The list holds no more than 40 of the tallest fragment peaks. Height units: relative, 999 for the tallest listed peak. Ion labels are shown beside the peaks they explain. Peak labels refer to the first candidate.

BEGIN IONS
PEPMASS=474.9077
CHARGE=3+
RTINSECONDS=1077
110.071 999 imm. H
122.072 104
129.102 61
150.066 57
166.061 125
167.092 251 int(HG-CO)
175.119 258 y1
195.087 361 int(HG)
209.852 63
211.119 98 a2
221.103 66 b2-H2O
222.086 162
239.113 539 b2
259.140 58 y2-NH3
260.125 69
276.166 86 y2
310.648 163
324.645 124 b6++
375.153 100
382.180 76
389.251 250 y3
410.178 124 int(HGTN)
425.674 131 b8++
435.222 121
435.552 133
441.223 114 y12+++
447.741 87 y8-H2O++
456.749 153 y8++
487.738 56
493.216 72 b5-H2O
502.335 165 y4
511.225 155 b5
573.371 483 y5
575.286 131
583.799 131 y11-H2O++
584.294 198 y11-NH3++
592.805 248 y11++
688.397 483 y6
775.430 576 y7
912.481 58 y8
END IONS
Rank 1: THGTNHSDAILTR (99%)
Mods: none
Chemical formula: C58H95N21O21
Bonds covered: 10 of 12
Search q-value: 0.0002
Measured neutral mass: 1421.701 Da
Residues whose order the peaks leave open: G3-N5

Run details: Digestion of the proteins employed trypsin. For these measurements the instrument was Q Exactive HF.